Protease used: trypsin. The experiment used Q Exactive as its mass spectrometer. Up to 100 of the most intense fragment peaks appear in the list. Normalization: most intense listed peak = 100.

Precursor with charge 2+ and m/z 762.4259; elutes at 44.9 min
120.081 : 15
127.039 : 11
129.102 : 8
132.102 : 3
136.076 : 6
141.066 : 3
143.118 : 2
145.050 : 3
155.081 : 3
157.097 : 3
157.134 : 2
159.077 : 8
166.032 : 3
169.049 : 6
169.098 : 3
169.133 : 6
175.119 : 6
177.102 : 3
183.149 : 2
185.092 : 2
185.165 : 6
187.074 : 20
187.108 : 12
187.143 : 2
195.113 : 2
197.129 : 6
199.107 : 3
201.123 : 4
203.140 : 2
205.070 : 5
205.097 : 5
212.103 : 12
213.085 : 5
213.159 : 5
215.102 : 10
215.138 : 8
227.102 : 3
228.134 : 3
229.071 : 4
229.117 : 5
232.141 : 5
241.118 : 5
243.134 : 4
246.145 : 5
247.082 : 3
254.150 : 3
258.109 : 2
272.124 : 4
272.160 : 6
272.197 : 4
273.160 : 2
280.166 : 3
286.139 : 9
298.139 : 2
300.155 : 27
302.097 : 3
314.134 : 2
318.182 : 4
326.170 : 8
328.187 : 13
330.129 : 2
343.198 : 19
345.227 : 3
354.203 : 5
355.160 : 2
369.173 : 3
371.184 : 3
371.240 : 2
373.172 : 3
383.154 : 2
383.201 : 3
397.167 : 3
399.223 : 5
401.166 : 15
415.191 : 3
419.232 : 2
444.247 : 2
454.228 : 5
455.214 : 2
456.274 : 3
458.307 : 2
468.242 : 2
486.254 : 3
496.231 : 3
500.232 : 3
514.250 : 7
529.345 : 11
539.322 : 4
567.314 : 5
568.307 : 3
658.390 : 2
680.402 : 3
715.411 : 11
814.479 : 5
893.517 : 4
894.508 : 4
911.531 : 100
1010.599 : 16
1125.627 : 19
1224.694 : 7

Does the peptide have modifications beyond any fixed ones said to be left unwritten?
No.

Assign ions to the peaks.
175.119  y1
232.141  y2
345.227  y3
458.307  y4
529.345  y5
658.390  y6
715.411  y7
814.479  y8
911.531  y9
456.274  y9^2
1010.599  y10
1125.627  y11
1224.694  y12
187.074  b2
300.155  b3
399.223  b4
514.250  b5
893.517  y9-H2O
894.508  y9-NH3
159.077  a2
272.160  a3
486.254  a5
129.102  int. VG-CO
157.097  int. VG
169.133  int. VP-CO
185.165  int. IV-CO
187.108  int. VD-CO
197.129  int. VP
213.159  int. IV
215.102  int. VD
215.138  int. EI-CO
243.134  int. EI
254.150  int. PVG
258.109  int. GEA
286.139  int. VGE
328.187  int. IVD
454.228  int. PVGEA
567.314  int. PVGEAL

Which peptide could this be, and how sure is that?
GEIVDVPVGEALLGR
Est. probability: 99%
Other contenders: none

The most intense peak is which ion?
The signal at m/z 911.531 is annotated y9: the last 9 residues (PVGEALLGR), charge 1+.

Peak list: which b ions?
b2, b3, b4 and b5.

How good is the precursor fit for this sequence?
Against the calculated m/z of 762.4250, the error is +1.1 ppm.